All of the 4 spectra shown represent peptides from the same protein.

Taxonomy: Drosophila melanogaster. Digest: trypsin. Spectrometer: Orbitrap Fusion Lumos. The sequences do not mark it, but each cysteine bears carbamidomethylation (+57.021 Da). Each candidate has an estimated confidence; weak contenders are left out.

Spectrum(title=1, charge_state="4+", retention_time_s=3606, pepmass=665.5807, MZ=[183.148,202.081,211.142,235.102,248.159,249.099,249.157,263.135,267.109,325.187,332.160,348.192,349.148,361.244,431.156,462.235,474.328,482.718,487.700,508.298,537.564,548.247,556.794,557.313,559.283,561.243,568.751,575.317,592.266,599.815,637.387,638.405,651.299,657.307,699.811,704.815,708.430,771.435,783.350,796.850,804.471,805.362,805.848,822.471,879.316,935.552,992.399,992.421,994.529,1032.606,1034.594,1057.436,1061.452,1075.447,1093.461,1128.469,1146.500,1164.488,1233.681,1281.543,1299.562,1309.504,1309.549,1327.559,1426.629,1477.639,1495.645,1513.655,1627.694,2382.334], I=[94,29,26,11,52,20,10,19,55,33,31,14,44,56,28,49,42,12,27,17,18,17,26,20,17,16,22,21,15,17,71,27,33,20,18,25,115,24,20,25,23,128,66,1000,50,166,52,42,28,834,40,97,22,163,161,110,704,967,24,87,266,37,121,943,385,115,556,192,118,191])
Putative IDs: {"EHSDASHDITAYVSNPINAYLLTK": 0.99}
Labelled peaks:
183.148: internal-PI-CO
202.081: internal-SN
211.142: internal-PI
248.159: y(2)
249.099: b(2)-H2O
267.109: b(2)
325.187: internal-NPI
348.192: internal-AYL
349.148: internal-NAY
361.244: y(3)
431.156: b(8)-H2O^2
462.235: internal-INAY
474.328: y(4)
487.700: b(9)-H2O^2
508.298: y(9)-NH3^2
559.283: internal-PINAY
637.387: y(5)
651.299: b(18)^3
704.815: b(13)-H2O^2
708.430: y(6)
804.471: y(7)-H2O
805.848: b(15)-NH3^2
822.471: y(7)
879.316: b(8)
935.552: y(8)
992.399: b(9)
1032.606: y(9)
1075.447: b(10)-H2O
1093.461: b(10)
1164.488: b(11)
1233.681: y(11)
1299.562: a(12)
1309.549: b(12)-H2O
1327.559: b(12)
1426.629: b(13)
1495.645: b(14)-H2O
1513.655: b(14)
1627.694: b(15)

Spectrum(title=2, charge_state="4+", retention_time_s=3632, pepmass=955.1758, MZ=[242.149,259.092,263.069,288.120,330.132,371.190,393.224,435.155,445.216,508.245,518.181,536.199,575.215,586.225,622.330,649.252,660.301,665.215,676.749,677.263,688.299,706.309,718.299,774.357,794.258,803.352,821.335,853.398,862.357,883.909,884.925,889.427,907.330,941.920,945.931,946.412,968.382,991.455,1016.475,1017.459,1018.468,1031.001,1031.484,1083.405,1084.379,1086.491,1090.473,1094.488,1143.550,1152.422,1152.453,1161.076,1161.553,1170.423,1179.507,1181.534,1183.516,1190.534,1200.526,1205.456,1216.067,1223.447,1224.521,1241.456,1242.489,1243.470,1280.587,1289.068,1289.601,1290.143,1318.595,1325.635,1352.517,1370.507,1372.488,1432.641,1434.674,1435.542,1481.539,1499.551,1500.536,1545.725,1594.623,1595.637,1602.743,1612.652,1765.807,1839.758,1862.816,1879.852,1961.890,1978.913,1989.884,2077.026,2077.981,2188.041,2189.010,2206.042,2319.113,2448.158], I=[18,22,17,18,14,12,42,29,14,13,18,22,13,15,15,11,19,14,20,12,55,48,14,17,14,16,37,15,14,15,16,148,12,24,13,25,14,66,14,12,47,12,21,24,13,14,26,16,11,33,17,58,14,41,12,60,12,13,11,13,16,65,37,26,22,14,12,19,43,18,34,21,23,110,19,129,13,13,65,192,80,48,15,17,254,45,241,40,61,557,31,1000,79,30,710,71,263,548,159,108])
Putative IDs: {"TADM(ox)TGLDM(ox)DSAEELQVVNYGIGGHYEPHFDFAR": 0.99}
Labelled peaks:
242.149: internal-LQ
259.092: internal-EE
263.069: internal-DM(ox)
288.120: b(3)
371.190: internal-ELQ
393.224: y(3)
435.155: b(4)
445.216: y(7)^2
508.245: y(4)
536.199: b(5)
575.215: b(6)-H2O
660.301: y(17)^3
688.299: y(11)^2
706.309: b(7)
774.357: y(6)-H2O
821.335: b(8)
889.427: y(7)
968.382: b(9)
1018.468: y(8)
1031.001: y(18)-NH3^2
1083.405: b(10)
1152.422: b(11)-H2O
1170.423: b(11)
1181.534: y(9)
1216.067: y(21)-NH3^2
1223.447: b(12)-H2O
1241.456: b(12)
1280.587: y(22)-NH3^2
1318.595: y(10)
1352.517: b(13)-H2O
1370.507: b(13)
1432.641: y(12)
1435.542: b(14)-CH4SO
1481.539: b(14)-H2O
1499.551: b(14)
1545.725: y(13)
1594.623: b(15)-H2O
1595.637: b(15)-H2O iso1
1602.743: y(14)
1612.652: b(15)
1765.807: y(15)
1839.758: b(17)
1862.816: y(16)-NH3
1879.852: y(16)
1961.890: y(17)-NH3
1978.913: y(17)
2077.981: y(18)
2188.041: y(19)-H2O
2189.010: y(19)-NH3
2206.042: y(19)
2319.113: y(20)
2448.158: y(21)

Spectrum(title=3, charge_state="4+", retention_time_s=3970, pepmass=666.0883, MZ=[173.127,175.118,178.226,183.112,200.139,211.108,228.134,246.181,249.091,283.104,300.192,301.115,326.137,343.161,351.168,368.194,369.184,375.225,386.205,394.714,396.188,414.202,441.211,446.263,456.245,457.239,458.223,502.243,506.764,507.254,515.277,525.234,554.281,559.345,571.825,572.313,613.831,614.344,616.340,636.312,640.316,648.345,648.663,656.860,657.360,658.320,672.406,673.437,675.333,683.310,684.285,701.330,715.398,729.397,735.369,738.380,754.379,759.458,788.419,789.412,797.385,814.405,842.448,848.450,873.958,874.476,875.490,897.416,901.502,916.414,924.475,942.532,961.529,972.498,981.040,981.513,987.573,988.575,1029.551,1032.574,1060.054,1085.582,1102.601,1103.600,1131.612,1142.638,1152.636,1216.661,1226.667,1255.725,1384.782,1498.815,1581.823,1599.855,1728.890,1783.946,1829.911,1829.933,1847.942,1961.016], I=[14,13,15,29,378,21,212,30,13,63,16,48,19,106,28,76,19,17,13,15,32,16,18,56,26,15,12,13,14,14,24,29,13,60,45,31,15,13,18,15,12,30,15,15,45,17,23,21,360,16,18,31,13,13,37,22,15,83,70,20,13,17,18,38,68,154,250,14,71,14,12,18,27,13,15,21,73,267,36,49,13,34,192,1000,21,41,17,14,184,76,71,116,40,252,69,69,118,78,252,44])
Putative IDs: {"EGNIESALTM(ox)TNELLQLLPHHER": 0.99}
Labelled peaks:
175.118: y(1)
283.104: b(3)-H2O
301.115: b(3)
386.205: y(6)-NH3^2
394.714: y(6)^2
396.188: b(4)-H2O
414.202: b(4)
458.223: internal-TNEL
506.764: y(8)-NH3^2
515.277: y(8)^2
525.234: b(5)-H2O
571.825: y(9)^2
675.333: y(5)
683.310: b(7)-H2O
684.285: b(7)-NH3
788.419: y(6)
814.405: b(8)
873.958: y(14)^2
897.416: b(9)-H2O
901.502: y(7)
924.475: y(15)^2
972.498: y(16)-NH3^2
1029.551: y(8)
1060.054: y(18)^2
1142.638: y(9)
1255.725: y(10)
1384.782: y(11)
1498.815: y(12)
1581.823: y(13)-H2O
1599.855: y(13)
1728.890: y(14)-H2O
1783.946: y(15)-CH4SO
1829.933: y(15)-H2O
1847.942: y(15)
1961.016: y(16)
Looks chimeric with: NLDLDSIIAEVK [z=2] - b(2) 228.134, y(2) 246.181, b(3) 343.161, y(3) 375.225, y(4) 446.263, b(4) 456.245, y(5) 559.345, y(7) 759.458, y(9) 987.573, y(10) 1102.601

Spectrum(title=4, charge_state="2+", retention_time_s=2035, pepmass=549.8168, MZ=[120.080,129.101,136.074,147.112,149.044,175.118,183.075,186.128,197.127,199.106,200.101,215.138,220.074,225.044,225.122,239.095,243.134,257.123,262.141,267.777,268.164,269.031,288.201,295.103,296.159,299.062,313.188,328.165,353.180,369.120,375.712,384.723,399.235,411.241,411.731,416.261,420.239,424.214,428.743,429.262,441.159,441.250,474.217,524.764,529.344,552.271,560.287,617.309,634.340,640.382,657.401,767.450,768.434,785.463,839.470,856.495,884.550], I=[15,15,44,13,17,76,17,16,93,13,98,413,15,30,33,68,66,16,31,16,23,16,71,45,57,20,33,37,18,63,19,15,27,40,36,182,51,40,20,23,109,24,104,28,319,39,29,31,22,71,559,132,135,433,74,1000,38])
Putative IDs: {"EIAQQLQLR": 0.99}
Labelled peaks:
175.118: y(1)
200.101: internal-AQ
215.138: a(2)
225.122: b(2)-H2O
243.134: b(2)
257.123: internal-QQ
288.201: y(2)
296.159: b(3)-H2O
313.188: internal-IAQ
384.723: y(6)-NH3^2
399.235: y(3)-NH3
416.261: y(3)
420.239: y(7)-NH3^2
424.214: b(4)-H2O
529.344: y(4)
552.271: b(5)-H2O
640.382: y(5)-NH3
657.401: y(5)
768.434: y(6)-NH3
785.463: y(6)
839.470: y(7)-NH3
856.495: y(7)

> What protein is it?
procollagen-proline 4-dioxygenase (PH4alphaEFB, Q9VA69).

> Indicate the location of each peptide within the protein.
EHSDASHDITAYVSNPINAYLLTK (70-93), EGNIESALTMTNELLQLLPHHER (227-249), EIAQQLQLR (260-268), TADMTGLDMDSAEELQVVNYGIGGHYEPHFDFAR (412-445).

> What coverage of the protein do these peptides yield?
Of 550 residues, they cover 90 (16%).